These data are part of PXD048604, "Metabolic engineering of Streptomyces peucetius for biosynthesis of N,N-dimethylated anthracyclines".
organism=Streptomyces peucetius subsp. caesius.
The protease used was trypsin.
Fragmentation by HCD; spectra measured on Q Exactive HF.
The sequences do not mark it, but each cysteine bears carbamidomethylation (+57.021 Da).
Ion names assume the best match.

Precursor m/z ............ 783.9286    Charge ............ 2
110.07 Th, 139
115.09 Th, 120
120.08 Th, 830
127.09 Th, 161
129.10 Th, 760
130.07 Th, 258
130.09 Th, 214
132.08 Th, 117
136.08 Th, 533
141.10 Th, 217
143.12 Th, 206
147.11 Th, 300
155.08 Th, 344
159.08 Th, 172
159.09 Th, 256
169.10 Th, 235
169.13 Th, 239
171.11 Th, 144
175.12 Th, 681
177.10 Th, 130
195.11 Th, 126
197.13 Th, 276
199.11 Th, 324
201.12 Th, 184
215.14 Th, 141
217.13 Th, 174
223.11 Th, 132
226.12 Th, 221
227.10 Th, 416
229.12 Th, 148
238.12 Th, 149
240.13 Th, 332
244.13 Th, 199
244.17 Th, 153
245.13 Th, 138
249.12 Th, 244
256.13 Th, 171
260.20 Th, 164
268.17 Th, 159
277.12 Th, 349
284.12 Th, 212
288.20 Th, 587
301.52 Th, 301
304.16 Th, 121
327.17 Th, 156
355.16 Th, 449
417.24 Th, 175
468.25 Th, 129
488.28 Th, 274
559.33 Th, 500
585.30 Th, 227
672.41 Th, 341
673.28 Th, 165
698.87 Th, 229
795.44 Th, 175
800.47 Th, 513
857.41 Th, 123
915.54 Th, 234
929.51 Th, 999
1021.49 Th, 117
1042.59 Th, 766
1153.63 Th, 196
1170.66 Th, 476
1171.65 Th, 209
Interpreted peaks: [(175.12, "y1 +R"), (288.20, "y2 +I"), (417.24, "y3 +E"), (488.28, "y4 +A"), (559.33, "y5 +A"), (672.41, "y6 +L"), (800.47, "y7 +Q"), (929.51, "y8 +E"), (1042.59, "y9 +L"), (1170.66, "y10 +Q"), (698.87, "y12^2 +PE"), (171.11, "b2 +LG"), (268.17, "b3 +P"), (1153.63, "y10-NH3"), (143.12, "a2"), (284.12, "internal GPE"), (355.16, "internal PEQ"), (468.25, "internal PEQL")]
Suggested sequence: LGPEQLEQLAAEIR
Confidence: 99%
PTMs: none
Chemical formula: C68H115N19O23
Intensity explained: 39%
Cleavages seen: 12 of 13
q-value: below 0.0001
Protein: 1-deoxy-D-xylulose-5-phosphate synthase (dxs, A0ABY6ILQ8)
Location: 14-27
Organism: Streptomyces peucetius
Order not fixed by the main ion series: L1-G2